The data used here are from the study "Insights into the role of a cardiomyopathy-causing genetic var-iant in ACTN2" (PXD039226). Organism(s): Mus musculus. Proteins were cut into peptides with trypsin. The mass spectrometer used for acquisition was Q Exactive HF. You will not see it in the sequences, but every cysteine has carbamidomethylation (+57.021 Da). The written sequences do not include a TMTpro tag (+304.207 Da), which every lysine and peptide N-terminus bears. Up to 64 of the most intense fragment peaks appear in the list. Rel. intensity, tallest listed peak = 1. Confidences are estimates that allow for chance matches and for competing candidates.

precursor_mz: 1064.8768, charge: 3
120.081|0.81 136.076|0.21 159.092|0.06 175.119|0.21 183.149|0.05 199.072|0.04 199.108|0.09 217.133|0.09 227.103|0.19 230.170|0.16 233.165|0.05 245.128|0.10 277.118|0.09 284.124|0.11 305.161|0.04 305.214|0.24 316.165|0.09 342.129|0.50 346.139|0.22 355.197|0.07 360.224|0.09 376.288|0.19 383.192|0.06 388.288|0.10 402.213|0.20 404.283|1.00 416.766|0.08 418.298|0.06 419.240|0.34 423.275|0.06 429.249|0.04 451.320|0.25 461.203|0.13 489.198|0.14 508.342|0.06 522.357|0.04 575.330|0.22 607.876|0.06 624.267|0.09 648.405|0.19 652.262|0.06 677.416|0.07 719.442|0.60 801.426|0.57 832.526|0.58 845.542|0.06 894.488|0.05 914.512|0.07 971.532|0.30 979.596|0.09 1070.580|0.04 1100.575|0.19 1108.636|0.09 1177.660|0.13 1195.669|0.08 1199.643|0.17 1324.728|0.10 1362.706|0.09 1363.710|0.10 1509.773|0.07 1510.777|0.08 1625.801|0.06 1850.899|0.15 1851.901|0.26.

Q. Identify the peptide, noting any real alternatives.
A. VPFALFESFPEDFYVEGLPEGVPFR (99%)

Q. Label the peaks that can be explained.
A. imm. F = 120.081, imm. Y = 136.076, y_1 = 175.119, int. PE-28 = 199.108, int. PF-28 = 217.133, int. PE = 227.103, int. PF = 245.128, int. FE = 277.118, int. PEG = 284.124, y_2-17 = 305.161, intact tag = 305.214, int. PFA = 316.165, int. PED = 342.129, a_1 = 376.288, int. PEGV = 383.192, y_3-17 = 402.213, b_1 = 404.283, y_3 = 419.240, int. PFAL = 429.249, int. ESFP = 461.203, int. FPED = 489.198, y_5 = 575.330, b_3 = 648.405, int. PEDFY = 652.262, b_4 = 719.442, y_7 = 801.426, b_5 = 832.526, y_8 = 914.512, y_9 = 971.532, b_6 = 979.596, y_10 = 1100.575, b_7 = 1108.636, b_8-18 = 1177.660, b_8 = 1195.669, y_11 = 1199.643, b_9-18 = 1324.728, y_12 = 1362.706, y_12 13C = 1363.710, y_13 = 1509.773, y_13 13C = 1510.777, y_16 = 1850.899, y_16 13C = 1851.901

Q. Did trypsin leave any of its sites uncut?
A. There are none.